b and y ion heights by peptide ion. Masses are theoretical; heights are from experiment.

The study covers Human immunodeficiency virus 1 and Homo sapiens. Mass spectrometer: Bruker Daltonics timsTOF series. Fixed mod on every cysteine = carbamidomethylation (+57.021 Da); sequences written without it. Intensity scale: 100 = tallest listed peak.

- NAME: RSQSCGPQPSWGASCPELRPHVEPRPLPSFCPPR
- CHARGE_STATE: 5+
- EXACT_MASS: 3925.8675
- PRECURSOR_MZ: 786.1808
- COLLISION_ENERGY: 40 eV
m/z (Th)	Intensity	Annotation
338.645	27	b6^2+
372.199	28	b3
387.172	39	b7^2+
451.201	26	b8^2+
459.231	42	b4
487.250	42	y8^2+
543.243	50	b10^2+
619.262	100	b5
662.353	69	y11^2+
664.794	37	b12^2+
676.283	64	b6
763.356	24	y6
872.370	43	b16^2+
893.464	47	y15^2+
901.394	59	b8
971.515	20	y16^2+
973.492	20	y8
1028.057	34	y17^2+
1085.479	24	b10

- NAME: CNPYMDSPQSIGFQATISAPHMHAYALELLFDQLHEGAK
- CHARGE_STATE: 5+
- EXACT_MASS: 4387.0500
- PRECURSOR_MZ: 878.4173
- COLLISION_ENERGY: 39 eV
m/z (Th)	Intensity	Annotation
275.081	62	b2
404.214	70	y4
522.759	65	y9^2+
535.197	36	b4
541.273	54	y5
635.843	52	y11^2+
654.357	54	y6
666.237	46	b5
700.364	81	y12^2+
756.906	57	y13^2+
781.264	48	b6
782.416	48	y7
792.425	46	y14^2+
868.296	58	b7
873.957	100	y15^2+
897.442	43	y8
965.349	44	b8
978.005	31	y17^2+
1043.525	48	y18^2+
1044.511	52	y9
1093.408	36	b9
1112.054	33	y19^2+
1157.595	48	y10
1160.581	44	y20^2+
1180.440	64	b10
1196.099	51	y21^2+
1239.615	48	y22^2+
1293.524	79	b11
1296.157	42	y23^2+
1382.200	33	y25^2+
1446.229	63	y26^2+
1512.806	64	y13

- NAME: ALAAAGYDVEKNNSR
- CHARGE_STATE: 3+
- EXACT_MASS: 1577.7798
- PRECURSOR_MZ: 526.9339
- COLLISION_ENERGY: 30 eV
m/z (Th)	Intensity	Annotation
256.166	42	b3
262.151	28	y2
327.203	56	b4
374.191	28	y6^2+
376.194	28	y3
423.725	27	y7^2+
481.239	20	y8^2+
490.237	48	y4
562.770	61	y9^2+
591.281	36	y10^2+
618.325	41	b7
618.332	50	y5
626.799	64	y11^2+
659.325	29	b13^2+
662.318	59	y12^2+
697.837	100	y13^2+
747.374	41	y6
846.443	49	y7
961.463	22	b10
961.470	46	y8
1124.533	23	y9
1181.555	19	y10
1252.592	32	y11

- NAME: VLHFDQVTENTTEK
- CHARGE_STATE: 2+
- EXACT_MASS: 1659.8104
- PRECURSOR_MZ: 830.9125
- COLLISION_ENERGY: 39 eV
m/z (Th)	Intensity	Annotation
276.155	42	y2
350.219	100	b3
377.203	25	y3
478.251	23	y4
497.287	31	b4
592.294	32	y5
612.314	48	b5
721.336	31	y6
740.373	32	b6
822.384	74	y7
839.441	35	b7
921.452	32	y8
940.489	25	b8
1049.511	29	y9
1069.531	25	b9
1164.538	46	y10
1183.574	21	b10
1311.606	31	y11
1448.665	21	y12
1514.712	20	b13

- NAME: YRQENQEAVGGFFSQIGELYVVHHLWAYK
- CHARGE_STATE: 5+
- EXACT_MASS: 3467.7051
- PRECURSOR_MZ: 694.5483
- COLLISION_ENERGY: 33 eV
m/z (Th)	Intensity	Annotation
310.176	60	y2
320.172	49	b2
381.213	52	y3
410.191	66	b6^2+
474.712	79	b7^2+
510.231	59	b8^2+
527.285	66	y8^2+
559.765	45	b9^2+
567.293	75	y4
576.819	61	y9^2+
577.273	48	b4
658.351	44	y10^2+
680.377	34	y5
691.316	45	b5
714.893	32	y11^2+
807.925	99	y13^2+
817.436	49	y6
819.374	49	b6
864.467	100	y14^2+
948.417	59	b7
954.494	54	y7
972.012	47	y16^2+
1019.454	46	b8
1053.563	41	y8
1176.102	46	y20^2+
1232.565	29	b11
1379.634	65	b12
1526.702	35	b13

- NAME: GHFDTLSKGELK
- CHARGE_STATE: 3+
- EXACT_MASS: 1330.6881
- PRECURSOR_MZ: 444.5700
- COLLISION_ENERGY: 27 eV
m/z (Th)	Intensity	Annotation
260.197	50	y2
287.682	60	y5^2+
331.198	63	y6^2+
336.161	32	b6^2+
342.156	59	b3
389.239	33	y3
438.263	64	y8^2+
443.725	62	b8^2+
446.261	27	y4
457.183	33	b4
495.777	100	y9^2+
536.757	67	b10^2+
558.231	62	b5
569.311	56	y10^2+
574.356	43	y5
661.388	85	y6
671.315	46	b6
774.472	51	y7
875.520	26	y8
943.463	45	b9